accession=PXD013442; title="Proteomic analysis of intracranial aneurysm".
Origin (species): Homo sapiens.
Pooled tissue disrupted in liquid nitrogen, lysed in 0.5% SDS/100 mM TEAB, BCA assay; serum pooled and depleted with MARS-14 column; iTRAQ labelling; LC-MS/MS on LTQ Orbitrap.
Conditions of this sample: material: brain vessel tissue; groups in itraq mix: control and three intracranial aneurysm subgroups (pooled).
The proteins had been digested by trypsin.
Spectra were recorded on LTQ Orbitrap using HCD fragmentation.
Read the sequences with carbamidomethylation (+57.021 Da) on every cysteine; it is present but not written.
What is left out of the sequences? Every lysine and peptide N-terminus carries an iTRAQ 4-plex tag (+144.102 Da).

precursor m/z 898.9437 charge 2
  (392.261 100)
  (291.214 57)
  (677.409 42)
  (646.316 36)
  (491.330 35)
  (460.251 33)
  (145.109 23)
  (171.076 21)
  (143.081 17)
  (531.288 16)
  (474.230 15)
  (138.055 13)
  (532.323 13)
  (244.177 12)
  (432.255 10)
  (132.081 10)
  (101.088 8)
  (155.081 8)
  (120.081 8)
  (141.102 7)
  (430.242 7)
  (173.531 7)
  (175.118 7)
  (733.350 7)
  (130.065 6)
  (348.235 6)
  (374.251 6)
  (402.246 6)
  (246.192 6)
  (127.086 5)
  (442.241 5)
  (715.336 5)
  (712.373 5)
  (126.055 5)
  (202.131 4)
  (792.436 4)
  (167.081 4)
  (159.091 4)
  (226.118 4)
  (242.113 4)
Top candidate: VSEADSSNADWVTK
How sure: 99%
Mods: only the fixed ones
Formula: C71[13C]6H121N19[15N]2O28
Precursor mass error: -5.8 ppm
Matched intensity: 67%
Taxon: Homo sapiens
Neutral mass: 1795.873 Da
Residues whose order the peaks leave open: S2-E3, S7-A9
Peaks accounted for:
  (392.261 100) y2
  (291.214 57) y1
  (677.409 42) y4
  (646.316 36) b5
  (491.330 35) y3
  (460.251 33) b3
  (145.109 23) intact tag
  (171.076 21) ?
  (143.081 17) ?
  (531.288 16) b4
  (474.230 15) ?
  (138.055 13) ?
  (532.323 13) ?
  (244.177 12) b1
  (432.255 10) a3
  (132.081 10) ?
  (101.088 8) ?
  (155.081 8) ?
  (120.081 8) ?
  (141.102 7) ?
  (430.242 7) ?
  (173.531 7) ?
  (175.118 7) ?
  (733.350 7) b6
  (130.065 6) ?
  (348.235 6) ?
  (374.251 6) y2-H2O
  (402.246 6) ?
  (246.192 6) ?
  (127.086 5) ?
  (442.241 5) b3-H2O
  (715.336 5) b6-H2O
  (712.373 5) ?
  (126.055 5) ?
  (202.131 4) ?
  (792.436 4) y5
  (167.081 4) ?
  (159.091 4) W immonium
  (226.118 4) ?
  (242.113 4) ?